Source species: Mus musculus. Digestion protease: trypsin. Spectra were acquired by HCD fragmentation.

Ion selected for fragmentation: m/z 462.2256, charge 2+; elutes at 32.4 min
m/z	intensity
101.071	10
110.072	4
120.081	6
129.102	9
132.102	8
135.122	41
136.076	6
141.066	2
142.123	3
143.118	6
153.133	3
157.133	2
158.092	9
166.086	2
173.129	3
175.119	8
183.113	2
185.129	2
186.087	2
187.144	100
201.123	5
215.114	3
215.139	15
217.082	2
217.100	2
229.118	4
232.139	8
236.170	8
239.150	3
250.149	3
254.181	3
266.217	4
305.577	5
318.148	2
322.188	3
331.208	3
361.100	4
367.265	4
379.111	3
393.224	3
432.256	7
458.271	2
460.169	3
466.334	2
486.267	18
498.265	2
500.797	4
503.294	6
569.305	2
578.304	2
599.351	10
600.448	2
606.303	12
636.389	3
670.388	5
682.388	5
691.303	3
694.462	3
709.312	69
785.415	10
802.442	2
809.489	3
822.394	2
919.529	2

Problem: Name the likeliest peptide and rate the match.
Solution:
* TLCCATVGR (prob. 0.99)

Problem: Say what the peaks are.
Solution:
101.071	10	?
110.072	4	?
120.081	6	?
129.102	9	?
132.102	8	?
135.122	41	?
136.076	6	?
141.066	2	?
142.123	3	?
143.118	6	?
153.133	3	?
157.133	2	?
158.092	9	y(1)-NH3
166.086	2	?
173.129	3	int. TV-CO
175.119	8	y(1)
183.113	2	int. TV-H2O
185.129	2	?
186.087	2	?
187.144	100	a(2)
201.123	5	int. TV
215.114	3	y(2)-NH3
215.139	15	b(2)
217.082	2	?
217.100	2	int. LC
229.118	4	?
232.139	8	y(2)
236.170	8	?
239.150	3	?
250.149	3	?
254.181	3	?
266.217	4	?
305.577	5	?
318.148	2	b(3)
322.188	3	?
331.208	3	y(3)
361.100	4	?
367.265	4	?
379.111	3	int. CCAT
393.224	3	?
432.256	7	y(4)
458.271	2	?
460.169	3	?
466.334	2	?
486.267	18	y(5)-NH3
498.265	2	?
500.797	4	?
503.294	6	y(5)
569.305	2	?
578.304	2	?
599.351	10	?
600.448	2	?
606.303	12	y(6)
636.389	3	?
670.388	5	?
682.388	5	?
691.303	3	y(7)-H2O
694.462	3	?
709.312	69	y(7)
785.415	10	?
802.442	2	?
809.489	3	?
822.394	2	y(8)
919.529	2	?

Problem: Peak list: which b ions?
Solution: b2 and b3.

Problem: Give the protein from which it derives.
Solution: Fibrillin-1 (Fbn1, Q61554), residues 207 to 215.

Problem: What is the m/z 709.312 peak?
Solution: m/z 709.312 represents y(7), namely the last 7 residues (CCATVGR), charge 1+.